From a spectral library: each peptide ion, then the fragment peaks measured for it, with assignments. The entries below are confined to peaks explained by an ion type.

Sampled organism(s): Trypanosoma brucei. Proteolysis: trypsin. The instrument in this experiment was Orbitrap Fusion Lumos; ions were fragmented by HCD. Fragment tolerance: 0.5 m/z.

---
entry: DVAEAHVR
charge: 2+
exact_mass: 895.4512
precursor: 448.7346
ions:
  110.2: 8  # immonium H
  157.2: 16  # y1-H2O
  175.2: 22  # y1
  187.1: 100  # a2
  215.1: 26  # b2
  274.2: 7  # y2
  286.2: 6  # b3
  297.3: 8  # y5-H2O++
  394.3: 5  # y3-NH3
  411.3: 10  # y3
  412.4: 4  # y3 iso1
  465.3: 4  # y4-NH3
  482.3: 33  # y4
  483.2: 8  # y4 iso1
  593.3: 3  # y5-H2O
  611.4: 22  # y5
  612.4: 7  # y5 iso1
  665.4: 5  # y6-NH3
  682.4: 56  # y6
  683.4: 24  # y6 iso1
Reliability: 99%

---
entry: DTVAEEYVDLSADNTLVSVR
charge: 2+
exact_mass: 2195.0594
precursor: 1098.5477
ions:
  175.1: 27  # y1
  217.1: 10  # b2
  298.2: 37  # b3-H2O
  316.2: 27  # b3
  361.2: 50  # y3
  362.2: 15  # y3 iso1
  387.2: 23  # b4
  460.4: 20  # y4
  498.3: 11  # b5-H2O
  516.3: 22  # b5
  573.3: 11  # y5
  627.4: 17  # b6-H2O
  645.4: 24  # b6
  674.5: 12  # y6
  788.5: 39  # y7
  789.5: 16  # y7 iso1
  808.4: 16  # b7
  903.6: 24  # y8
  904.5: 11  # y8 iso1
  974.6: 38  # y9
  975.6: 22  # y9 iso1
  1061.7: 82  # y10
  1062.6: 45  # y10 iso1
  1174.8: 45  # y11
  1175.7: 26  # y11 iso1
  1289.8: 100  # y12
  1290.8: 61  # y12 iso1
  1388.8: 53  # y13
  1389.8: 40  # y13 iso1
  1551.9: 42  # y14
  1552.9: 35  # y14 iso1
  1680.9: 20  # y15
  1681.9: 17  # y15 iso1
  1810.0: 12  # y16
Reliability: 99%

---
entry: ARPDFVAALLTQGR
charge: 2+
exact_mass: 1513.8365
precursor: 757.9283
ions:
  158.2: 8  # y1-NH3
  175.3: 21  # y1
  211.3: 98  # b2-NH3
  215.3: 8  # y2-NH3
  228.4: 55  # b2
  325.3: 8  # b3
  342.3: 10  # y3-H2O
  343.3: 15  # y3-NH3
  360.3: 23  # y3
  440.3: 94  # b4
  441.3: 23  # b4 iso1
  444.4: 9  # y4-NH3
  461.4: 10  # y4
  471.4: 7  # b9++
  570.4: 9  # b5-NH3
  574.5: 13  # y5
  587.4: 9  # b5
  644.6: 10  # y12++
  686.5: 9  # b6
  687.6: 17  # y6
  722.6: 8  # y13++
  740.5: 12  # b7-NH3
  828.5: 19  # b8
  829.6: 46  # y8
  830.6: 17  # y8 iso1
  928.7: 20  # y9
  929.7: 12  # y9 iso1
  941.7: 24  # b9
  942.7: 13  # b9 iso1
  1054.7: 16  # b10
  1055.7: 10  # b10 iso1
  1075.8: 92  # y10
  1076.7: 61  # y10 iso1
  1155.7: 8  # b11
  1190.8: 9  # y11
  1287.8: 100  # y12
  1288.8: 80  # y12 iso1
  1340.8: 8  # b13
Reliability: 99%

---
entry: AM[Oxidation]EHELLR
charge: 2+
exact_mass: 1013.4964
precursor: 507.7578
ions:
  110.2: 46  # immonium H
  175.2: 73  # y1
  219.1: 17  # b2
  288.2: 20  # y2
  334.3: 100  # y5++
  401.3: 39  # y3
  472.4: 25  # y7++
  498.8: 14  # p-H2O++
  530.4: 76  # y4
  531.4: 20  # y4 iso1
  667.4: 77  # y5
  668.4: 33  # y5 iso1
  778.5: 13  # y6-H2O
  796.5: 74  # y6
  797.5: 30  # y6 iso1
Reliability: 99%

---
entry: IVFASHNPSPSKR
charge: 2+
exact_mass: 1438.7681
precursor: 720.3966
ions:
  175.2: 24  # y1
  185.2: 31  # a2
  213.2: 29  # b2
  360.3: 16  # b3
  431.3: 12  # b4
  462.0: 21  # y8++
  487.4: 12  # y4
  505.5: 17  # y9++
  541.0: 18  # y10++
  557.3: 10  # y5-NH3
  574.4: 8  # y5
  605.6: 20  # y11-H2O++
  614.4: 39  # y11++
  627.4: 7  # a6
  637.4: 8  # b6-H2O
  654.4: 7  # y6-NH3
  655.4: 12  # b6
  663.9: 11  # y12++
  671.5: 100  # y6
  672.4: 27  # y6 iso1
  711.8: 14  # p-H2O++
  741.5: 5  # a7
  768.5: 9  # y7-NH3
  769.5: 19  # b7
  770.4: 8  # b7 iso1
  785.5: 51  # y7
  786.5: 15  # y7 iso1
  922.6: 27  # y8
  923.6: 10  # y8 iso1
  1009.6: 33  # y9
  1010.6: 16  # y9 iso1
  1080.6: 25  # y10
  1081.6: 12  # y10 iso1
  1227.7: 31  # y11
  1228.6: 20  # y11 iso1
Reliability: 99%

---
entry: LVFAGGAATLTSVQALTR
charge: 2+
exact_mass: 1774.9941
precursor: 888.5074
ions:
  175.1: 29  # y1
  185.2: 53  # a2
  213.2: 61  # b2
  276.2: 20  # y2
  360.2: 30  # b3
  389.2: 15  # y3
  460.3: 20  # y4
  571.3: 14  # y5-NH3
  588.5: 26  # y5
  687.4: 17  # b8 or y6
  774.5: 28  # y7
  875.6: 88  # y8
  876.6: 26  # y8 iso1
  988.6: 47  # y9
  989.6: 20  # y9 iso1
  1089.7: 93  # y10
  1090.7: 28  # y10 iso1
  1160.7: 68  # y11
  1161.8: 35  # y11 iso1
  1231.8: 29  # y12
  1232.8: 14  # y12 iso1
  1288.8: 44  # y13
  1289.8: 25  # y13 iso1
  1345.8: 100  # y14
  1346.8: 53  # y14 iso1
  1416.9: 40  # y15
  1417.8: 26  # y15 iso1
  1563.9: 21  # y16
  1564.9: 18  # y16 iso1
Reliability: 99%